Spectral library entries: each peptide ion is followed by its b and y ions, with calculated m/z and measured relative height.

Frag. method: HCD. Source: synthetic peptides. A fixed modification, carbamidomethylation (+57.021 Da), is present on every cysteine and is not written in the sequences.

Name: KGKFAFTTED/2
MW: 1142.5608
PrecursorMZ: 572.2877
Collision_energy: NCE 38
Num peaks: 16
134.045 100 y(1)
186.124 31 b(2)
263.087 39 y(2)
314.219 39 b(3)
340.200 8 b(6)^2
364.135 22 y(3)
390.724 8 b(7)^2
441.248 8 b(8)^2
461.287 19 b(4)
465.183 3 y(4)
532.324 44 b(5)
679.393 47 b(6)
780.440 44 b(7)
881.488 25 b(8)
1010.531 3 b(9)
1015.473 3 y(9)

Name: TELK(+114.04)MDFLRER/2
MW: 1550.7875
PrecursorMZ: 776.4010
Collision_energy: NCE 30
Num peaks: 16
175.119 60 y(1)
231.098 42 b(2)
304.162 12 y(2)
344.182 9 b(3)
360.711 14 y(5)^2
586.320 17 b(4)
604.814 13 y(8)^2
661.356 100 y(9)^2
717.360 11 b(5)
720.415 91 y(5)
725.877 8 y(10)^2
832.387 31 b(6)
835.442 10 y(6)
966.483 14 y(7)
1208.620 5 y(8)
1377.683 20 b(10)

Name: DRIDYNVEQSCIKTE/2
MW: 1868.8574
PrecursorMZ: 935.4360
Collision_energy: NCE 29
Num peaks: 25
148.060 4 y(1)
249.108 14 y(2)
377.203 72 y(3)
438.714 11 b(7)^2
490.287 8 y(4)
500.246 46 b(4)
503.235 19 b(8)^2
567.265 14 b(9)^2
610.781 14 b(10)^2
650.318 12 y(5)
663.310 8 b(5)
737.350 12 y(6)
777.353 24 b(6)
811.386 11 b(13)^2
861.909 100 b(14)^2
865.408 9 y(7)
876.421 46 b(7)
877.923 29 y(14)^2
994.451 9 y(8)
1005.464 51 b(8)
1133.522 26 b(9)
1220.554 15 b(10)
1370.626 8 y(11)
1380.585 27 b(11)
1493.669 17 b(12)

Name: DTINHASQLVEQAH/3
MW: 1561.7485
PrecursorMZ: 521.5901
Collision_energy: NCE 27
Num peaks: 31
156.077 48 y(1)
217.082 26 b(2)
227.114 22 y(2)
242.611 2 y(4)^2
292.145 15 y(5)^2
326.656 3 b(6)^2
330.166 1 b(3)
348.687 6 y(6)^2
355.172 16 y(3)
370.172 6 b(7)^2
434.201 20 b(8)^2
444.209 1 b(4)
484.215 99 y(4)
490.743 20 b(9)^2
491.751 3 y(9)^2
540.278 4 b(10)^2
560.281 11 y(10)^2
581.268 4 b(5)
583.283 100 y(5)
617.302 21 y(11)^2
652.305 11 b(6)
668.828 2 b(12)^2
673.844 39 y(12)^2
696.367 36 y(6)
724.368 3 y(13)^2
739.337 14 b(7)
824.426 2 y(7)
867.396 58 b(8)
911.458 4 y(8)
980.480 31 b(9)
982.495 6 y(9)

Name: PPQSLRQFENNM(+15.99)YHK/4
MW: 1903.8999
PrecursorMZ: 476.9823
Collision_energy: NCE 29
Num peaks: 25
147.113 22 y(1)
195.113 4 b(2)
284.172 12 y(2)
297.639 4 y(4)^2
340.198 6 b(6)^2
354.660 7 y(5)^2
404.227 18 b(7)^2
410.203 3 b(4)
411.682 4 y(6)^2
447.235 26 y(3)
477.761 34 b(8)^2
542.283 44 b(9)^2
570.939 12 y(13)^3
586.939 3 b(14)^3
594.270 12 y(4)
599.304 60 b(10)^2
603.290 100 y(14)^3
656.326 34 b(11)^2
708.313 9 y(5)
729.843 7 b(12)^2
748.359 3 y(11)^2
791.875 30 y(12)^2
822.356 8 y(6)
855.904 15 y(13)^2
1758.802 2 b(14)

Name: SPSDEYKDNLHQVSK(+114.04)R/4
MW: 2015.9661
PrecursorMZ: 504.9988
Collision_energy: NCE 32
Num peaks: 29
175.119 23 y(1)
185.092 22 b(2)
272.124 3 b(3)
366.212 3 y(5)^2
387.151 4 b(4)
417.257 7 y(2)
434.741 20 y(6)^2
446.913 3 y(10)^3
491.283 3 y(7)^2
501.267 23 y(11)^3
504.289 47 y(3)
516.194 4 b(5)
544.281 6 y(12)^3
548.305 12 y(8)^2
582.624 18 y(13)^3
603.357 55 y(4)
605.818 40 y(9)^2
611.634 100 y(14)^3
614.959 6 b(15)^3
643.786 4 b(11)^2
643.985 39 y(15)^3
669.865 25 y(10)^2
731.416 43 y(5)
751.397 22 y(11)^2
815.918 9 y(12)^2
868.475 11 y(6)
873.432 6 y(13)^2
916.948 14 y(14)^2
921.934 3 b(15)^2

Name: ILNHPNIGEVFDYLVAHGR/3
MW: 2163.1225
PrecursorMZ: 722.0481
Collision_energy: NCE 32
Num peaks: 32
175.119 47 y(1)
220.622 9 y(4)^2
227.175 25 b(2)
232.140 17 y(2)
270.156 11 y(5)^2
341.218 14 b(3)
369.199 31 y(3)
408.230 13 y(7)^2
440.236 84 y(4)
465.743 13 y(8)^2
478.277 14 b(4)
494.764 12 b(9)^2
539.305 100 y(5)
544.298 15 b(10)^2
652.389 65 y(6)
675.346 37 b(12)^2
689.373 15 b(6)
802.457 16 b(7)
815.452 42 y(7)
843.934 22 y(15)^2
859.478 21 b(8)
912.463 11 y(16)^2
930.479 62 y(8)
969.484 11 y(17)^2
988.521 87 b(9)
995.513 10 b(18)^2
1077.548 54 y(9)
1087.589 50 b(10)
1176.616 16 y(10)
1234.658 9 b(11)
1349.685 32 b(12)
1512.748 15 b(13)

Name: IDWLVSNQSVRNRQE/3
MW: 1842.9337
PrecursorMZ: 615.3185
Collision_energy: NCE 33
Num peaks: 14
148.060 16 y(1)
229.118 11 b(2)
415.198 16 b(3)
508.765 2 y(8)^2
528.282 3 b(4)
546.263 1 y(4)
565.787 4 y(9)^2
609.303 48 y(10)^2
658.837 100 y(11)^2
706.868 4 b(12)^2
715.379 80 y(12)^2
801.433 2 y(6)
808.419 50 y(13)^2
865.932 42 y(14)^2

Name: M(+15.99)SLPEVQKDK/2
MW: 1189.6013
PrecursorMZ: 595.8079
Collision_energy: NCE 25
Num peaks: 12
147.113 14 y(1)
235.075 77 b(2)
262.140 11 y(2)
348.159 70 b(3)
390.235 9 y(3)
422.232 4 y(7)^2
478.774 6 y(8)^2
518.293 9 y(4)
617.362 8 y(5)
673.323 6 b(6)
843.457 100 y(7)
956.541 7 y(8)

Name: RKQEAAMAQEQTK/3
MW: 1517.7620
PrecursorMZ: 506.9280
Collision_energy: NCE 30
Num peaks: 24
147.113 6 y(1)
248.160 11 y(2)
271.656 6 b(4)^2
307.174 32 b(5)^2
342.693 35 b(6)^2
352.682 8 y(6)^2
376.219 9 y(3)
408.213 28 b(7)^2
413.262 7 b(3)
418.203 12 y(7)^2
443.732 8 b(8)^2
505.262 32 y(4)
507.761 11 b(9)^2
542.305 14 b(4)
572.282 7 b(10)^2
613.342 23 b(5)
633.320 45 y(5)
684.379 46 b(6)
704.357 100 y(6)
815.419 16 b(7)
835.398 59 y(7)
886.456 10 b(8)
906.435 28 y(8)
977.472 10 y(9)

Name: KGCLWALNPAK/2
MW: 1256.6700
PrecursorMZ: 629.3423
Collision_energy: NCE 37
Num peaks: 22
147.113 40 y(1)
186.124 7 b(2)
218.150 26 y(2)
315.203 100 y(3)
323.163 3 b(5)^2
346.154 10 b(3)
358.681 4 b(6)^2
415.223 2 b(7)^2
429.246 23 y(4)
459.238 12 b(4)
520.771 1 b(9)^2
542.330 9 y(5)
613.367 17 y(6)
645.318 13 b(5)
716.355 35 b(6)
799.446 14 y(7)
829.439 26 b(7)
912.530 4 y(8)
943.482 32 b(8)
1072.561 2 y(9)
1111.572 2 b(10)
1129.582 7 y(10)

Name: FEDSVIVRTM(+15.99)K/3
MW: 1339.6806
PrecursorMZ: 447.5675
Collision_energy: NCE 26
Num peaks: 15
147.113 9 y(1)
277.118 26 b(2)
294.148 2 y(2)
382.228 15 y(6)^2
395.196 2 y(3)
431.763 8 y(7)^2
475.279 22 y(8)^2
524.277 3 b(9)^2
532.792 100 y(9)^2
551.297 10 y(4)
597.313 54 y(10)^2
650.365 34 y(5)
763.449 37 y(6)
862.518 7 y(7)
949.550 2 y(8)

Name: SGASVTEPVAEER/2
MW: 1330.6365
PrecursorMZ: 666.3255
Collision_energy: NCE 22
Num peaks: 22
145.061 3 b(2)
216.098 11 b(3)
303.130 14 b(4)
304.162 5 y(2)
402.198 22 b(5)
433.204 4 y(3)
465.730 2 y(8)^2
503.246 10 b(6)
504.241 7 y(4)
558.780 7 y(10)^2
594.299 4 y(11)^2
603.310 2 y(5)
622.810 1 y(12)^2
632.289 17 b(7)
700.362 87 y(6)
828.410 2 b(9)
829.405 29 y(7)
899.447 1 b(10)
930.453 100 y(8)
1028.490 1 b(11)
1029.521 15 y(9)
1116.553 8 y(10)

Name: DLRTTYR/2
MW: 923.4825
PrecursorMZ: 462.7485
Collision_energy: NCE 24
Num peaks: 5
175.119 4 y(1)
348.693 2 y(5)^2
405.235 100 y(6)^2
540.278 3 y(4)
750.378 2 b(6)